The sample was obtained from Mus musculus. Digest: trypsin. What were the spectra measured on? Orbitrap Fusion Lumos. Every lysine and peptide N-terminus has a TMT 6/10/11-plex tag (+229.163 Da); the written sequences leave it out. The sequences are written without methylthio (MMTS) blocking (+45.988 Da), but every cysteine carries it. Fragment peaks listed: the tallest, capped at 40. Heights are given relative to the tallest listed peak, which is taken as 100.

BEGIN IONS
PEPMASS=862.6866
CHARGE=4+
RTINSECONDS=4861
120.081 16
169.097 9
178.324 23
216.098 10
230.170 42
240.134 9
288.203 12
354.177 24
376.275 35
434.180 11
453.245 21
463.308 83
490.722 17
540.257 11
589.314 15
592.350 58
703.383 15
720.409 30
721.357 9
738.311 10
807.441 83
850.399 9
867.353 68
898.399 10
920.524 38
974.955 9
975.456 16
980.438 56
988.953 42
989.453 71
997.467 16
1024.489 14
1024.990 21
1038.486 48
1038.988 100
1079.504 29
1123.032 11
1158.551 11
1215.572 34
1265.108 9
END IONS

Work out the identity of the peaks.
ion	m/z
y1 +K	376.275
y2 +S	463.308
y3 +E	592.350
y4 +Q	720.409
y5 +S	807.441
y6 +L	920.524
b4	589.314
b5 +C	738.311
b6 +E	867.353
b7 +L	980.438
b8 +V	1079.504
b13 2+	988.953
b14 2+ +V	1038.486
y4-NH3	703.383
int(PA)	169.097
int(NT)	216.098
int(PAA)	240.134
int(PAAN)	354.177
int(PAANV)	453.245
int(DCKV)	721.357
imm(F)	120.081
tag ion	230.170
b13 2+ isotope	989.453
b14 2+ isotope	1038.988

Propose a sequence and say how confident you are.
GSNTCELVFEDCKVPAANVLSQESK (0.99)

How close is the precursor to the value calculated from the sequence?
The mass error is +0.3 ppm, as the calculated m/z is 862.6863.

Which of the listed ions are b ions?
b4, b5, b6, b7, b8, b13 and b14.